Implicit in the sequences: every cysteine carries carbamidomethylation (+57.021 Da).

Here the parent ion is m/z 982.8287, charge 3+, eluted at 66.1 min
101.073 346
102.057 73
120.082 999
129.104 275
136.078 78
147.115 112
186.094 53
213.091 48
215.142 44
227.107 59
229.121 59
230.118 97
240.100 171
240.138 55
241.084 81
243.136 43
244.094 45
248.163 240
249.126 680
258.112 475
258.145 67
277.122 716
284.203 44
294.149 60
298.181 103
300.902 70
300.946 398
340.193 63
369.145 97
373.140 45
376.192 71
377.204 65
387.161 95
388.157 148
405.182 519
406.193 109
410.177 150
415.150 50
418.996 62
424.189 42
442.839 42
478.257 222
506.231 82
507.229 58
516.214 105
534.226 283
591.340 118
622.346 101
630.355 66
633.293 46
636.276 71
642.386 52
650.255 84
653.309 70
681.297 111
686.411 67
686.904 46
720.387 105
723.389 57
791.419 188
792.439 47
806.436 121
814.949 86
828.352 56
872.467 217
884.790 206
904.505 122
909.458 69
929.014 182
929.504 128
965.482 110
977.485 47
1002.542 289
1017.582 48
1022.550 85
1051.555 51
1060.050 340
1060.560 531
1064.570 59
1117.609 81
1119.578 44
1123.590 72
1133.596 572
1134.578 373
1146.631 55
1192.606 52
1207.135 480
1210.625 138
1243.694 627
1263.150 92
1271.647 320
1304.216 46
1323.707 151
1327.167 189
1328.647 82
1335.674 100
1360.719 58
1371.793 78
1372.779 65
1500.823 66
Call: FEQEFFDFLDQEKPEILAEITETK [0.99]
Theoretical neutral mass: 2945.4222 Da
Precursor error: +14.3 ppm
Matched intensity: 75%
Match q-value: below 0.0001
Protein's organism: Carnobacterium divergens
Observed mass: 2945.464 Da
Residues the ladder does not order: F1-E2
Fragment annotation:
ion	m/z
imm Q	101.07
imm E	102.06
imm F	120.08
y1-H2O	129.10
y1	147.12
internal IT	215.14
internal PE	227.11
internal LD	229.12
internal EQ-CO	230.12
internal EQ-H2O	240.10
internal EI	243.14
internal DQ	244.09
y2	248.16
a2	249.13
internal EQ	258.11
b2	277.12
internal PEI	340.19
internal DQE	373.14
internal DFL	376.19
y3	377.20
b3-H2O	387.16
b3-NH3	388.16
b3	405.18
internal FFD	410.18
internal EFF	424.19
y4	478.26
a4	506.23
b4-H2O	516.21
b4	534.23
y5	591.34
y11++	622.35
b5	681.30
y12++	686.41
y6	720.39
y7	791.42
y14-NH3++	806.44
y14++	814.95
b6	828.35
y15++	872.47
y8	904.51
y16++	929.01
y17++	1002.54
y9	1017.58
y18-NH3++	1051.56
y18++	1060.05
y18++ isotope	1060.56
y19++	1133.60
y10	1146.63
y20++	1207.14
y11	1243.69
y21-NH3++	1263.15
y21++	1271.65
y22-NH3++	1327.17
y22++	1335.67
y12	1371.79
y13	1500.82

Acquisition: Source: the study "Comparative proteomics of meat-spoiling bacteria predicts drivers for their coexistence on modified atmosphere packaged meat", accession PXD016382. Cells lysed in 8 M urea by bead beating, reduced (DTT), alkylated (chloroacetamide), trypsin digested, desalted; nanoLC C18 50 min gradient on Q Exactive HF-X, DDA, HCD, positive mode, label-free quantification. Experimental condition: material: bacterial cells; medium: meat simulation medium; time: exponential growth phase. The digesting enzyme was trypsin. Fragmentation was carried out by HCD, with Q Exactive HF-X as the instrument.